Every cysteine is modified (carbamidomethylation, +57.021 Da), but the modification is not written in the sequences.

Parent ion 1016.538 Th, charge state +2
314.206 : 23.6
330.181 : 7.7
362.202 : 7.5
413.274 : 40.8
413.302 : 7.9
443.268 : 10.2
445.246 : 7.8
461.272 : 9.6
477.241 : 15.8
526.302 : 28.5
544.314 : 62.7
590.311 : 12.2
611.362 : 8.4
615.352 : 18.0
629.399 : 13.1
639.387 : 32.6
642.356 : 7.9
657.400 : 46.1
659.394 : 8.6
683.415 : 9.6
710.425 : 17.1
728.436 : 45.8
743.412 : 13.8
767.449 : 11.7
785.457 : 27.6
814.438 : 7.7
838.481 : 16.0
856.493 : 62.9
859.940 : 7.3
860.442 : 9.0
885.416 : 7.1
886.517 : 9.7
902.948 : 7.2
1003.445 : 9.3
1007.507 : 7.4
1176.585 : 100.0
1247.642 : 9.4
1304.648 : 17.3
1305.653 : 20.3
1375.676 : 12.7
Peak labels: 314.206: b3 | 330.181: int(VVM) | 362.202: y3 | 413.274: b4 | 443.268: int(IVVM) | 461.272: y4 | 526.302: b5-H2O | 544.314: b5 | 590.311: y5 | 629.399: a6 | 639.387: b6-H2O | 657.400: b6 | 710.425: b7-H2O | 728.436: b7 | 767.449: b8-H2O | 785.457: b8 | 838.481: b9-H2O | 856.493: b9 | 859.940: y16 2+ | 860.442: y16 2+ isotope | 1176.585: y10 | 1304.648: y12 | 1305.653: y12 isotope | 1375.676: y13
Peptide call: TIVVMIAGAPFDLNEVSQK
Conf.: very strong, 99%
Mods: none; Monoisotopic mass: 2031.0711 Da; Matched intensity: 80%; Bonds covered: 10 of 18; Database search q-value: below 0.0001; Neutral mass: 2031.061 Da; Order taken from the database: T1-V3, P10-N14, S17-K19

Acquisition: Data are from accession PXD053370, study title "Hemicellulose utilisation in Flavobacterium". Sample organism: Flavobacterium sp. F52. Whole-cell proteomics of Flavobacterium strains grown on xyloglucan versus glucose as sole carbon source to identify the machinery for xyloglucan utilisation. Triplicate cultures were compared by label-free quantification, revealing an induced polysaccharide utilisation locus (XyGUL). Sample conditions: strain: DSM2064 (UW101); material: whole cells; medium: minimal A medium with xyloglucan. Enzyme: trypsin. Measurements were performed with Orbitrap Fusion as the instrument.